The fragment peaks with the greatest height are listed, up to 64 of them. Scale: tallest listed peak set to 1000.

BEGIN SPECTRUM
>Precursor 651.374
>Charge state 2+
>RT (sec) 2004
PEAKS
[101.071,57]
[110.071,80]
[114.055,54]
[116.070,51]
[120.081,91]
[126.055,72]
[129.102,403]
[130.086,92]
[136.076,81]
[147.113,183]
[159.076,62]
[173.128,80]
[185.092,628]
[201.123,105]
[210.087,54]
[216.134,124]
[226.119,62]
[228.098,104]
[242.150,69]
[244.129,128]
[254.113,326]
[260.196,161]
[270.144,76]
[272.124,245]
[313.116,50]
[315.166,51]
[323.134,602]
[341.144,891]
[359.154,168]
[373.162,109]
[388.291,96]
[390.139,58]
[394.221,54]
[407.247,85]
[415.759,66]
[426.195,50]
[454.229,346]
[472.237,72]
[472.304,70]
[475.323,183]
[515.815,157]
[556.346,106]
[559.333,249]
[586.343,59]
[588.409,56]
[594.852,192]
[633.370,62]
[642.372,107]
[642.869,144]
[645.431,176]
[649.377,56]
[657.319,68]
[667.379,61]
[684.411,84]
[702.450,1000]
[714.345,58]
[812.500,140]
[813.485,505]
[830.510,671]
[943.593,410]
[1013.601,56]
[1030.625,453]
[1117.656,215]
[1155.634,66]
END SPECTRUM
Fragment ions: 147.113 y1 | 260.196 y2 | 388.291 y3 | 475.323 y4 | 588.409 y5 | 645.431 y6 | 702.450 y7 | 830.510 y8 | 415.759 y8^2 | 943.593 y9 | 472.304 y9^2 | 1030.625 y10 | 515.815 y10^2 | 1117.656 y11 | 559.333 y11^2 | 594.852 y12^2 | 114.055 b1 | 185.092 b2 | 272.124 b3 | 359.154 b4 | 472.237 b5 | 657.319 b7 | 714.345 b8 | 1155.634 b12 | 129.102 y1-H2O | 130.086 y1-NH3 | 812.500 y8-H2O | 813.485 y8-NH3 | 407.247 y8-NH3^2 | 1013.601 y10-NH3 | 586.343 y12-NH3^2 | 254.113 b3-H2O | 341.144 b4-H2O | 454.229 b5-H2O | 244.129 a3 | 642.372 prec-H2O^2 | 159.076 internal AS | 173.128 internal SL-CO | 201.123 internal SL | 216.134 internal SK | 242.150 internal LQ | 315.166 internal GGLS | 101.071 Q immonium | 642.869 prec-H2O^2 13C
Peptide call: [Acetyl]-AASSLQGGLSKLK (prob. 99%)
PTMs: acetylation on the N-terminus; Chemical formula: C56H100N16O19; Calculated mass: 1300.7351 Da; Intensity explained: 83%; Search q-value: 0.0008; Measured neutral mass: 1300.733 Da; Order taken from the database: none

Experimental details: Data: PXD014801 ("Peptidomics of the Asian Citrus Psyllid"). The origin of the sample is Diaphorina citri. The peptides were measured without protease digestion. MS/MS acquired on Orbitrap Fusion Lumos.